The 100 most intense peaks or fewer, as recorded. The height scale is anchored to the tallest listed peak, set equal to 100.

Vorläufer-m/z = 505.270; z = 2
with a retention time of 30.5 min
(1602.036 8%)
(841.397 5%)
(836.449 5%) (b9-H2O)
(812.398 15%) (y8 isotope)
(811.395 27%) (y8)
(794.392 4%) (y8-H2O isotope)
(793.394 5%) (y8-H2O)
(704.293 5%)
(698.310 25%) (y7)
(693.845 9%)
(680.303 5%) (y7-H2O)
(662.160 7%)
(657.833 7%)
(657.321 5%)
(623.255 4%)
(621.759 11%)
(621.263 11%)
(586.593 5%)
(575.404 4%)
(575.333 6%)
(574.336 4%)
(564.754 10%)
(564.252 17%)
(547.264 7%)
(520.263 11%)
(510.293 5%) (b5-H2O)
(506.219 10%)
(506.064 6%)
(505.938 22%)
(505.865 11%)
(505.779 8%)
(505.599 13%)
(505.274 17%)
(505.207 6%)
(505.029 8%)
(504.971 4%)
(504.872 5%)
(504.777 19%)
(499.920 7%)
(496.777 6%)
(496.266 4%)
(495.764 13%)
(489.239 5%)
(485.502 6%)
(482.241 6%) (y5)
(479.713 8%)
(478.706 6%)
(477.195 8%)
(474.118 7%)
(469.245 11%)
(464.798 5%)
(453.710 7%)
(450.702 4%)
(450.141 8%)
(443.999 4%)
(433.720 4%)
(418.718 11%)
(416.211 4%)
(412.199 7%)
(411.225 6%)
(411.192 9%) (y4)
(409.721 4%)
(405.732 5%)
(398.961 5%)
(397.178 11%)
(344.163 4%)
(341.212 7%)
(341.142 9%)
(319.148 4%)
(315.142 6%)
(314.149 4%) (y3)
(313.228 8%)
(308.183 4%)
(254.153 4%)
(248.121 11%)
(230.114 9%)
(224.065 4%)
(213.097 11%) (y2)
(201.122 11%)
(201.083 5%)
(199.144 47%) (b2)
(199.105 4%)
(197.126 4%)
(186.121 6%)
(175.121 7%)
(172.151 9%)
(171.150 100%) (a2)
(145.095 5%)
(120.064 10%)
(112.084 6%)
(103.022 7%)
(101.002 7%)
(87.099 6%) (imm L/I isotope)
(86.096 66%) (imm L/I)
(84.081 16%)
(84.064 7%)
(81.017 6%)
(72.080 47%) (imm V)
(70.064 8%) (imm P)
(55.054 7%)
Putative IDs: {"VVIDTAPTGH": 0.99}
Modifications: none
Calculated mass: 1008.5240 Da
Protein match: Arsenic ABC transporter ATPase (arsA, I3R2E6)
Taxon: Haloferax mediterranei
Measured neutral mass: 1008.525 Da
Order taken from the database: D4-T5, G9-H10

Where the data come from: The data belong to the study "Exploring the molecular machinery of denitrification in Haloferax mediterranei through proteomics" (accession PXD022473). Sample source (organism): Haloferax mediterranei ATCC 33500. The protease used was trypsin. Fragmentation was done with CID.